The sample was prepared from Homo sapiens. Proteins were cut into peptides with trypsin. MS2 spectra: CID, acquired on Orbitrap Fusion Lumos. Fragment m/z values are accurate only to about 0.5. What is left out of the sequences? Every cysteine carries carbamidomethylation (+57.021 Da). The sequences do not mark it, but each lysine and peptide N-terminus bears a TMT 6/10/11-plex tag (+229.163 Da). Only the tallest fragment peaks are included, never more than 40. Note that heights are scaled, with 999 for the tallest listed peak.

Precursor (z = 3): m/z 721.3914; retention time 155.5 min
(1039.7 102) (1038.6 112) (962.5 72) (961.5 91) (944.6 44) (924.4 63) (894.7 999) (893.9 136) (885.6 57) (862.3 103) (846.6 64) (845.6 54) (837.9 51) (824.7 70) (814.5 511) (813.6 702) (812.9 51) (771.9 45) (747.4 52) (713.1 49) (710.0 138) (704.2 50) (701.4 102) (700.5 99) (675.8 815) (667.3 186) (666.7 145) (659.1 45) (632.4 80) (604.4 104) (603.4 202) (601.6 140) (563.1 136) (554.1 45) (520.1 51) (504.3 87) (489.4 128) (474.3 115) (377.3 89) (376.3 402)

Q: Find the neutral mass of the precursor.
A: The calculation (m/z − 1.00728) × 3 returns 2161.152 Da.

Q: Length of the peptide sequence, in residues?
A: A total of 14 residues.

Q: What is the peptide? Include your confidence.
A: {"LMPELPQYDQDNLK": "very high, 99%"}

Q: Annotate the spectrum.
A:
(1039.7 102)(none) (1038.6 112)(b7) (962.5 72)(none) (961.5 91)(y6) (944.6 44)(y6-NH3) (924.4 63)(none) (894.7 999)(none) (893.9 136)(b13++) (885.6 57)(none) (862.3 103)(none) (846.6 64)(y5) (845.6 54)(none) (837.9 51)(none) (824.7 70)(none) (814.5 511)(none) (813.6 702)(b5) (812.9 51)(none) (771.9 45)(none) (747.4 52)(none) (713.1 49)(none) (710.0 138)(none) (704.2 50)(none) (701.4 102)(y4-NH3) (700.5 99)(b4 or y4-H2O) (675.8 815)(y9++) (667.3 186)(none) (666.7 145)(none) (659.1 45)(b9++) (632.4 80)(none) (604.4 104)(y3 isotope) (603.4 202)(y3) (601.6 140)(b8++) (563.1 136)(y7++) (554.1 45)(none) (520.1 51)(b7++) (504.3 87)(none) (489.4 128)(y2) (474.3 115)(b2) (377.3 89)(y1 isotope) (376.3 402)(y1)